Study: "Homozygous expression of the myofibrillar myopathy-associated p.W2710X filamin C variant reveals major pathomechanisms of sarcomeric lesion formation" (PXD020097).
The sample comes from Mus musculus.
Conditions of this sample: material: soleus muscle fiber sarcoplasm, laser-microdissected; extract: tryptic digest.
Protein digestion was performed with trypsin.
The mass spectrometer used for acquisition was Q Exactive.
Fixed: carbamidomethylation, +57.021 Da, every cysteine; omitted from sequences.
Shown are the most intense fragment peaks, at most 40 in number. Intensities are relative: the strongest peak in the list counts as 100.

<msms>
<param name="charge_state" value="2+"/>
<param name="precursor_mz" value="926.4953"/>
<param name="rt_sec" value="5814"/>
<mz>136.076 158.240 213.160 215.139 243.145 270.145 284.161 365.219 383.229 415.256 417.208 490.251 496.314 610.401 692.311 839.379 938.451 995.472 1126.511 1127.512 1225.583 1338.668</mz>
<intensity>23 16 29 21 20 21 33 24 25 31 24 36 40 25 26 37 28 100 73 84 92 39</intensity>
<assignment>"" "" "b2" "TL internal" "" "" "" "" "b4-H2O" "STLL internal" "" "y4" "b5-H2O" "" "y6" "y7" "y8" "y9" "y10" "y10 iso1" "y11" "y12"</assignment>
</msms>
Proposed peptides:
1. LVSTLLVMGVFSDEDVK: 99%
PTMs: none
Molecular formula: C83H138N18O27S
Precursor error: +3.3 ppm
Explained intensity: 78%
Bonds covered: 9 of 16
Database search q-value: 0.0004
Protein: Ryanodine receptor 1 (Ryr1, E9PZQ0)
Organism: Mus musculus
Residues whose order the peaks leave open: L1-V2, S3-L5, S12-D13, E14-K17